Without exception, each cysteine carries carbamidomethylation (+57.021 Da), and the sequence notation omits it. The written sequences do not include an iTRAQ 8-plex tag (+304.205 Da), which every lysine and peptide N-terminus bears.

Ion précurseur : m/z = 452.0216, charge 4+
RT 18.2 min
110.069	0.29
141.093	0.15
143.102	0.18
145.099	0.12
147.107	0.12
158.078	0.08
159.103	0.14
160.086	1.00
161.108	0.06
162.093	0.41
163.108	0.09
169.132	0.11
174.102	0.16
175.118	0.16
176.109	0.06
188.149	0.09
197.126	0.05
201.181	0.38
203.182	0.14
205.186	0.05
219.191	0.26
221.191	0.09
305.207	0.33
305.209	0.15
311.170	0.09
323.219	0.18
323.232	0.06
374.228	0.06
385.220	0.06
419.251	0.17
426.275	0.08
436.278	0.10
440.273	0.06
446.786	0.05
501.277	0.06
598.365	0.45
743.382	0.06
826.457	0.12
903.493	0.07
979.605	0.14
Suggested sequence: NKQPMPVNIR, high, 98%
PTMs: only the fixed ones
Calculated monoisotopic mass: 1804.0603 Da
Bonds covered: 5 of 9
Protein: Chromatin target of PRMT1 protein (Chtop, Q9CY57)
Taxon: Mus musculus
Order not shown by the fragments: P4-M5, P6-I9
What each peak is: y1 = 175.118, y5 = 598.365, y7 = 826.457, b1 = 419.251, b2 2+ = 426.275, b3 = 979.605, y3-NH3 = 385.220, intact tag = 305.209

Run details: Sample: Mus musculus. Conditions of this sample: material: cultured fibroblast cells; time: 24 h treatment; medium: DMEM with 10% fetal bovine serum; mixed in run: normal NIH-3T3 and Ras-transformed NIH-3T3 cells treated with vehicle (DMSO), geldanamycin, PU-H71 or pochoxime A. Protein digestion was performed with trypsin. Instrument of acquisition: TripleTOF 5600.